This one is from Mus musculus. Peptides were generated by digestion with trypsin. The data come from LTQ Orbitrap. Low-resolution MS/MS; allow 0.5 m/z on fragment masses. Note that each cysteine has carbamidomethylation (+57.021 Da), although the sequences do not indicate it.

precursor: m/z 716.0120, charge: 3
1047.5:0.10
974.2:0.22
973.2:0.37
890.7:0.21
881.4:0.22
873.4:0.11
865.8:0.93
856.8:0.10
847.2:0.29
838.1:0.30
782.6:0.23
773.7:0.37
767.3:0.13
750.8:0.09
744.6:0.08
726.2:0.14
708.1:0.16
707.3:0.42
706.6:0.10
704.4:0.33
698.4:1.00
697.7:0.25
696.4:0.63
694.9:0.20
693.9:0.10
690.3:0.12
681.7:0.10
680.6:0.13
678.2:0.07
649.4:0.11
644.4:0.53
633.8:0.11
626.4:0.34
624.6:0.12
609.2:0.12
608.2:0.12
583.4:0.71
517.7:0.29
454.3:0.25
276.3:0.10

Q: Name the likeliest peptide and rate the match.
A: EATDPR[Label:13C(6)]PYEAENAIESWR[Label:13C(6)] - firm

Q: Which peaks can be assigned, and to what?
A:
mz,ion
865.8,y14 2+
583.4,y4
696.4,y5
973.2,y16 2+
773.7,b14-H2O 2+ or b7
838.1,b15-H2O 2+
847.2,b15 2+
454.3,y3
782.6,b14 2+
881.4,y7
890.7,b16 2+
726.2,b13 2+
767.3,y6
690.3,b12 2+
1047.5,b9-H2O

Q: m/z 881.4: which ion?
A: The identity of the m/z 881.4 peak is y7: the last 7 residues (NAIESWR), charge 1+.

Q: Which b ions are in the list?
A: b12, b13, b14, b15 and b16.

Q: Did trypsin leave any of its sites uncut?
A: No missed cleavages.